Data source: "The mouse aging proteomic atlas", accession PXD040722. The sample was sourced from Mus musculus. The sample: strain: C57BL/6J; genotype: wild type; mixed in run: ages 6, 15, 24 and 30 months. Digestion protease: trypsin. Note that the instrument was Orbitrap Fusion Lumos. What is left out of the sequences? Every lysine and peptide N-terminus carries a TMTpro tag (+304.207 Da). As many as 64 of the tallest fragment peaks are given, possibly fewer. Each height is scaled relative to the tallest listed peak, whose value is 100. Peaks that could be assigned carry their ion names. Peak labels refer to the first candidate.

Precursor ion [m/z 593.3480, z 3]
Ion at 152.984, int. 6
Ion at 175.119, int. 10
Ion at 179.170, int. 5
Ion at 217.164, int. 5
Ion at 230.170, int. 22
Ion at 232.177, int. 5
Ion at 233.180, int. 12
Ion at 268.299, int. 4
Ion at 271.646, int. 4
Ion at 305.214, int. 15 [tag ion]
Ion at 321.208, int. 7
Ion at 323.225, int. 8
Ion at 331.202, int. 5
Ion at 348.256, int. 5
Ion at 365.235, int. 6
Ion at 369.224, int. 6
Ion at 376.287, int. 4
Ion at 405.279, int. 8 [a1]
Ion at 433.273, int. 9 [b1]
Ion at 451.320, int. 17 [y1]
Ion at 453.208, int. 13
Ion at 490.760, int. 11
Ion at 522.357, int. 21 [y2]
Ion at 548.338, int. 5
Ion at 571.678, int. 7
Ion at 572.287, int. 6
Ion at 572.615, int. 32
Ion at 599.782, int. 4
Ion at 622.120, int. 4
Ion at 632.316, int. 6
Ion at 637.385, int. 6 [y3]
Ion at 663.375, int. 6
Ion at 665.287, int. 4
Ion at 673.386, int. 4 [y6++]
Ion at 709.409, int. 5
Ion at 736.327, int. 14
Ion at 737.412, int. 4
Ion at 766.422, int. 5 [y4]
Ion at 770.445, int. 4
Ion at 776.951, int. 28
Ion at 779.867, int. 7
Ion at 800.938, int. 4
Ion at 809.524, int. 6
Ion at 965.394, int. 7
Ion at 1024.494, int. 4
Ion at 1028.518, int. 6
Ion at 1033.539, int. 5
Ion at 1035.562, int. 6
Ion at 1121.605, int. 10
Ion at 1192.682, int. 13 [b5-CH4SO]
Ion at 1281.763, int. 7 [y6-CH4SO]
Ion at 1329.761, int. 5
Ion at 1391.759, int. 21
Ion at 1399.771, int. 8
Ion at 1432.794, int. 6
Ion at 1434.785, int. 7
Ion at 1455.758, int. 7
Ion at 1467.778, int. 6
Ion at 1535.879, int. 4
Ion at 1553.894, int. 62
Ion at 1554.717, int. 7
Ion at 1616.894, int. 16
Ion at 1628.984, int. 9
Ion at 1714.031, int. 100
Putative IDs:
  QM[Oxidation]KEDAK: probable, 90%
PTMs: oxidation on M2 | Precursor error: -0.2 ppm | Intensity explained: 15% | Cleavages seen: 5 of 6 | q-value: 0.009 | Taxon: Mus musculus | Precursor neutral mass: 1777.022 Da